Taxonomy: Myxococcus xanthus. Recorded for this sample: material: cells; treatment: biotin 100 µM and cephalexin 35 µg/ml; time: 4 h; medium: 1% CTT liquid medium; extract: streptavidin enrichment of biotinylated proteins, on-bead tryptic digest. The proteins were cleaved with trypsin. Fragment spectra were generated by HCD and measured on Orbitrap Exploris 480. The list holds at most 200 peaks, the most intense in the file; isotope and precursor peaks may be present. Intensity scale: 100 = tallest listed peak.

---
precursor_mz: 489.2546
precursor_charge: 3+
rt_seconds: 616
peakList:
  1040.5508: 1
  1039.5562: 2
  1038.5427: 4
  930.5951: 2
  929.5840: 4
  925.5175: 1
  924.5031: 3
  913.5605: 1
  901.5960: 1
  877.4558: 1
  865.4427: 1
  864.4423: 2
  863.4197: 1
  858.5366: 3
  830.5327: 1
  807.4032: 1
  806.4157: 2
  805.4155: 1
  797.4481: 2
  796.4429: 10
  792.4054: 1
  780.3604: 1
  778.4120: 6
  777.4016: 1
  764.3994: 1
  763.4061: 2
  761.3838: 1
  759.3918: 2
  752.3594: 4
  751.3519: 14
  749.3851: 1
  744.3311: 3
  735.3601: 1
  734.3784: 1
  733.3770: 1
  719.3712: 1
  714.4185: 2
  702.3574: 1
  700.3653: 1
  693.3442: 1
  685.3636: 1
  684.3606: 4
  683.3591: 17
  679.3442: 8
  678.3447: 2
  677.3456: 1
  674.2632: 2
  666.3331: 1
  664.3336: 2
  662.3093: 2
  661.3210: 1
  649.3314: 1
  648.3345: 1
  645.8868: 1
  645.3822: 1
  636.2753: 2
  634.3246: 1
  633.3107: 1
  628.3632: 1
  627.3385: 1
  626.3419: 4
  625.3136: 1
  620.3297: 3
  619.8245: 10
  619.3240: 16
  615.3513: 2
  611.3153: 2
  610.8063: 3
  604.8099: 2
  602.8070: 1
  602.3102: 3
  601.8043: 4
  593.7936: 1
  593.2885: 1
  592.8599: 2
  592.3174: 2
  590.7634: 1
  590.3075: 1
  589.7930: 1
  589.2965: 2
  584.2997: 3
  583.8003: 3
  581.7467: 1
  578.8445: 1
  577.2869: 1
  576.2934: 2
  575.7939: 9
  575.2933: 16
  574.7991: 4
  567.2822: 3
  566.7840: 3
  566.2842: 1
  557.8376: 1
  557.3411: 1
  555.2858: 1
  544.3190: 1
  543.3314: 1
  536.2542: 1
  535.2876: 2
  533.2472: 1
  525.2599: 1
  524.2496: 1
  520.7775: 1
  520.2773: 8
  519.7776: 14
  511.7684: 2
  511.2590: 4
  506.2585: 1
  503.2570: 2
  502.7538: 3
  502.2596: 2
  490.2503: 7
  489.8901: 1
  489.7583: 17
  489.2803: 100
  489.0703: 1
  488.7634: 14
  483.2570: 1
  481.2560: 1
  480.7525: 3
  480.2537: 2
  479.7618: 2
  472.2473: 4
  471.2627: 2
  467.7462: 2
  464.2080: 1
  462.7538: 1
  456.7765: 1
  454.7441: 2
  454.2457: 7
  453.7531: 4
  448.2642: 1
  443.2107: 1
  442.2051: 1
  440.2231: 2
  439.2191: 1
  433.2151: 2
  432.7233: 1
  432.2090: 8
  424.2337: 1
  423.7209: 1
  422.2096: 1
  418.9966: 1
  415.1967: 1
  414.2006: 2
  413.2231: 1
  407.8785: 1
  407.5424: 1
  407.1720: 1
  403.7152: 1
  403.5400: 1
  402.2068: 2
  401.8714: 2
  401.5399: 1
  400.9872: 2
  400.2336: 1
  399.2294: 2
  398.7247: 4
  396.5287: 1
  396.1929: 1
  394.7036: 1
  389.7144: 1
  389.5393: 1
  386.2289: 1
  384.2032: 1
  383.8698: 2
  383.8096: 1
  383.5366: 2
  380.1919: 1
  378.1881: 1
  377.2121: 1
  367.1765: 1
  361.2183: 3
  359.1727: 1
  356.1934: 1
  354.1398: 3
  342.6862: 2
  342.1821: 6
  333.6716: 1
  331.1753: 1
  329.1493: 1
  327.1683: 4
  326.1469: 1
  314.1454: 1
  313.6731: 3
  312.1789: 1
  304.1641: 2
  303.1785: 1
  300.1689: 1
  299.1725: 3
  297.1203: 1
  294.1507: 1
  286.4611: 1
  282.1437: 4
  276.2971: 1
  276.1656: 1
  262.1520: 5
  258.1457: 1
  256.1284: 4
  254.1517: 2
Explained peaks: 262.1520 [y_2+], 282.1437 [b_3-H2O+], 299.1725 [int(VAQ)], 313.6731 [y_5++], 314.1454 [int(AQN)], 333.6716 [y_6-NH3++], 342.1821 [y_6++], 342.6862 [y_6++ isotope], 356.1934 [int(NQL)], 361.2183 [y_3+], 389.5393 [y_10+++], 389.7144 [y_7-H2O++], 398.7247 [y_7++], 399.2294 [y_7++ isotope], 442.2051 [int(AQNQ)], 443.2107 [int(AQNQ) isotope], 453.7531 [y_8-H2O++], 454.2457 [y_8-NH3++], 454.7441 [y_8-NH3++ isotope], 462.7538 [y_8++], 471.2627 [y_4-H2O+], 472.2473 [y_4-NH3+], 483.2570 [parent-H2O+++], 511.2590 [y_9-NH3++], 519.7776 [y_9++], 520.2773 [y_9++ isotope], 520.7775 [y_9++ 2nd isotope], 524.2496 [b_5-H2O+], 574.7991 [y_10-H2O++], 575.2933 [y_10-NH3++], 575.7939 [y_10-NH3++ isotope], 576.2934 [y_10-NH3++ 2nd isotope], 583.8003 [y_10++], 584.2997 [y_10++ isotope], 610.8063 [y_11-NH3++], 619.3240 [y_11++], 619.8245 [y_11++ isotope], 620.3297 [y_11++ 2nd isotope], 626.3419 [y_5+], 666.3331 [y_6-NH3+], 683.3591 [y_6+], 684.3606 [y_6+ isotope], 685.3636 [y_6+ 2nd isotope], 733.3770 [parent++], 796.4429 [y_7+], 797.4481 [y_7+ isotope], 924.5031 [y_8+], 1038.5427 [y_9+]
Likeliest peptide: EVAQNQLGHQVSR, 99%
PTMs: none
Chemical formula: C60H100N22O21
Calculated monoisotopic mass: 1464.7433 Da
Mass error: -0.9 ppm
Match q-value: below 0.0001
Order not shown by the fragments: E1-V2, H9-Q10, S12-R13